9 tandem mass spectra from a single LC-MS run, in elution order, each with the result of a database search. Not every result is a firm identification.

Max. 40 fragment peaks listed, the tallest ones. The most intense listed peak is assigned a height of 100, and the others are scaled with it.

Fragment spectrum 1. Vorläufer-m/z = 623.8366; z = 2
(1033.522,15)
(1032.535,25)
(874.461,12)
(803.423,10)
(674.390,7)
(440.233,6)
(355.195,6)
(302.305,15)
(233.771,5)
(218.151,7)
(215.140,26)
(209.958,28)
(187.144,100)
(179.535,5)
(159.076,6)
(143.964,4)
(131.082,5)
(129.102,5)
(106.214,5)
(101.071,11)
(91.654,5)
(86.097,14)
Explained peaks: 218.15 y2, 674.39 y6, 803.42 y7, 874.46 y8, 1032.54 y10, 215.14 b2, 129.10 y1-H2O, 355.20 b4-H2O, 187.14 a2, 131.08 int. SA-CO, 159.08 int. SA, 86.10 immonium L/I, 101.07 immonium Q
Candidate: TLSAAEQNTIAK (90%)
Monoisotopic mass: 1245.6565 Da; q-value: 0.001

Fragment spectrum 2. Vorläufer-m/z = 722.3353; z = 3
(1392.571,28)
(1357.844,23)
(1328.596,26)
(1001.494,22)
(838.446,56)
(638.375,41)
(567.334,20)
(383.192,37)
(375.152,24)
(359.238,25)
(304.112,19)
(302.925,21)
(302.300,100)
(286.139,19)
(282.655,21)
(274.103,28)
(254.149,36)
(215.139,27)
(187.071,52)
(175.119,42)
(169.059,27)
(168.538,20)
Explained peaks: 175.12 y1, 359.24 y3, 567.33 y5, 638.38 y6, 838.45 y8, 187.07 b2, 169.06 b2-H2O, 383.19 b4-H2O, 215.14 int. IT, 274.10 int. SDA, 286.14 int. DAV, 304.11 int. TSD, 375.15 int. TSDA
Candidate: EGITSDAVEDM[Oxidation]YAEAHAAIR (90%)
Monoisotopic mass: 2163.9743 Da; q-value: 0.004

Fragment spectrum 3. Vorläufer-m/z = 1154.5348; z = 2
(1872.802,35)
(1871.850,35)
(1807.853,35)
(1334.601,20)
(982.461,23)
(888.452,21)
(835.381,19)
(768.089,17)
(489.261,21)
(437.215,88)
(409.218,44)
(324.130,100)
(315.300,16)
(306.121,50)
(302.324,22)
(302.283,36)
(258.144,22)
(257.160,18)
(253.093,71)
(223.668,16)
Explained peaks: 489.26 y4, 1871.85 y16, 253.09 b2, 324.13 b3, 437.22 b4, 982.46 b9, 257.16 y2-H2O, 258.14 y2-NH3, 1807.85 y16-CH4SO, 306.12 b3-H2O, 409.22 a4
Candidate: HDALPETAFYM[Oxidation]QGDINDVQK (90%)
Monoisotopic mass: 2307.0478 Da; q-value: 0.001

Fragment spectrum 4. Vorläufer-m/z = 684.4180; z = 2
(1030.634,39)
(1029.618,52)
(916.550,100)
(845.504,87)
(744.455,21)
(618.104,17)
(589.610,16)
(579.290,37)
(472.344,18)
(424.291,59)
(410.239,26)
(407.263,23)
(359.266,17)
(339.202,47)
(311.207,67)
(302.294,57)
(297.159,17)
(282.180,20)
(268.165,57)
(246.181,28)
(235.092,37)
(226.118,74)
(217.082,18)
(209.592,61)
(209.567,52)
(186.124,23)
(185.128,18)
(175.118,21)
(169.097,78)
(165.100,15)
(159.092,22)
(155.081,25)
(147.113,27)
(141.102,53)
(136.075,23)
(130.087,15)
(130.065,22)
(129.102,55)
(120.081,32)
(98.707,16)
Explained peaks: 147.11 y1, 246.18 y2, 359.27 y3, 472.34 y4, 744.46 y7, 845.50 y8, 916.55 y9, 1029.62 y10, 268.17 b3, 339.20 b4, 129.10 y1-H2O, 130.09 y1-NH3, 311.21 a4, 226.12 int. GPA, 282.18 int. PAL
Candidate: LGPALATGNTIIVK (99%)
Monoisotopic mass: 1366.8184 Da; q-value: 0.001

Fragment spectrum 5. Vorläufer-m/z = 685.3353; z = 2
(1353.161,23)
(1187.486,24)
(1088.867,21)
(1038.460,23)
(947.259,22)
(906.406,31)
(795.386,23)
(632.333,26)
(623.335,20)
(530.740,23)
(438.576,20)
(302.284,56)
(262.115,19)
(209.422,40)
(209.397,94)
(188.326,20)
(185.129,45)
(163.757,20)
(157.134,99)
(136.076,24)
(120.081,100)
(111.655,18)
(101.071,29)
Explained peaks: 632.33 y6, 795.39 y7, 1038.46 y9, 185.13 b2, 906.41 b8-H2O, 157.13 a2, 101.07 immonium Q, 120.08 immonium F, 136.08 immonium Y
Candidate: AIFDQYGEEGLK (90%)
Monoisotopic mass: 1368.6561 Da; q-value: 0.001

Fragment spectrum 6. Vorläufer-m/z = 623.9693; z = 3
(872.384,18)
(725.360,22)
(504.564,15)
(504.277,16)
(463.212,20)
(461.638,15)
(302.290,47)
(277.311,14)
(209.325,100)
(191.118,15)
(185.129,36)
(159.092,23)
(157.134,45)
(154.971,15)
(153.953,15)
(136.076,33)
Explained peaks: 463.21 y4, 725.36 y6, 872.38 y7, 185.13 b2, 157.13 a2, 136.08 immonium Y
Candidate: ALAESGADVAIM[Oxidation]YVSNDK (60%); or none of these (40%)

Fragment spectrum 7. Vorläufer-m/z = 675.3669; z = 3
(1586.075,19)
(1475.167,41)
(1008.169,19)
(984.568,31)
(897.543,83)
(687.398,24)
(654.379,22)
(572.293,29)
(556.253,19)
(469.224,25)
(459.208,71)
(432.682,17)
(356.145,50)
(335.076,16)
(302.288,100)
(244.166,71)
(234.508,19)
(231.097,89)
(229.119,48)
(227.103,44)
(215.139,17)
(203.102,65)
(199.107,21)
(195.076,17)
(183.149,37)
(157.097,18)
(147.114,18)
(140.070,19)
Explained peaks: 147.11 y1, 244.17 y2, 687.40 y6, 897.54 y8, 984.57 y9, 231.10 b2, 459.21 b4, 572.29 b5, 203.10 a2, 199.11 int. PE-CO, 215.14 int. TL, 227.10 int. PE, 229.12 int. EV, 356.15 int. PEE, 654.38 int. PLQTTL
Candidate: TEVEIPEELSPLQTTLPK (90%)
Monoisotopic mass: 2023.0725 Da; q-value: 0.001

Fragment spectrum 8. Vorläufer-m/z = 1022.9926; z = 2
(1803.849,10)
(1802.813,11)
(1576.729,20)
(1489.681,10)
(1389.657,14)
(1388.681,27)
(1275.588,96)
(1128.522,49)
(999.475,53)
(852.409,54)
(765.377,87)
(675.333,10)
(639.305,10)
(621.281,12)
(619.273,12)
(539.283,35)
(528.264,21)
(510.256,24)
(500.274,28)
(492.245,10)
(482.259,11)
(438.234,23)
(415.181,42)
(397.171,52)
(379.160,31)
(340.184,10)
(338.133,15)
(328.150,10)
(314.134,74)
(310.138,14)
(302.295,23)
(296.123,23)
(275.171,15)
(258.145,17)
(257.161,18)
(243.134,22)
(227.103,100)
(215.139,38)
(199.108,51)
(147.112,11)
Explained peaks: 147.11 y1, 275.17 y2, 438.23 y3, 539.28 y4, 765.38 y6, 852.41 y7, 999.48 y8, 1128.52 y9, 1275.59 y10, 1388.68 y11, 243.13 b2, 340.18 b3, 257.16 y2-H2O, 258.15 y2-NH3, 215.14 a2, 199.11 int. EP-CO, 227.10 int. EP, 296.12 int. PES-H2O, 310.14 int. PET-H2O, 314.13 int. PES, 328.15 int. PET, 415.18 int. PEST, 528.26 int. PESTI, 619.27 int. PETYQ, 675.33 int. PESTIF
Candidate: LEPESTIFEFSPETYQK (99%)
Monoisotopic mass: 2043.9677 Da; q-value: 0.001

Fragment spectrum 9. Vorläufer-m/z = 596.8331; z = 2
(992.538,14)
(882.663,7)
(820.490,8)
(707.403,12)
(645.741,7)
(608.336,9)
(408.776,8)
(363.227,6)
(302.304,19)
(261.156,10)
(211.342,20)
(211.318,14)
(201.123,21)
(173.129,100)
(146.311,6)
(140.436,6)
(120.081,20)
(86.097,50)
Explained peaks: 261.16 y2, 608.34 y5, 707.40 y6, 820.49 y7, 992.54 y9, 201.12 b2, 173.13 a2, 86.10 immonium L/I, 120.08 immonium F
Candidate: SLGDLVSFLNK (99%)
Monoisotopic mass: 1191.6499 Da; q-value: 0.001

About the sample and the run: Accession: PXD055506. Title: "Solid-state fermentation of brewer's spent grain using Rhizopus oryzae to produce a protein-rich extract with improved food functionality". Species listed for the study: Hordeum vulgare and Rhizopus arrhizus. Brewer's spent grain, a brewing side stream, was fermented in solid state with the edible fungus Rhizopus oryzae to make a protein-rich extract for food use. Proteomics characterised the protein composition of raw and fermented spent grain and of protein extracts made from fermented and non-fermented grain, including different fermentation times. Sample details: treatment: solid-state fermentation with Rhizopus oryzae; material: brewer's spent grain. Cleavage enzyme: trypsin. Peptides were fragmented with HCD and the spectra were recorded on Q Exactive HF.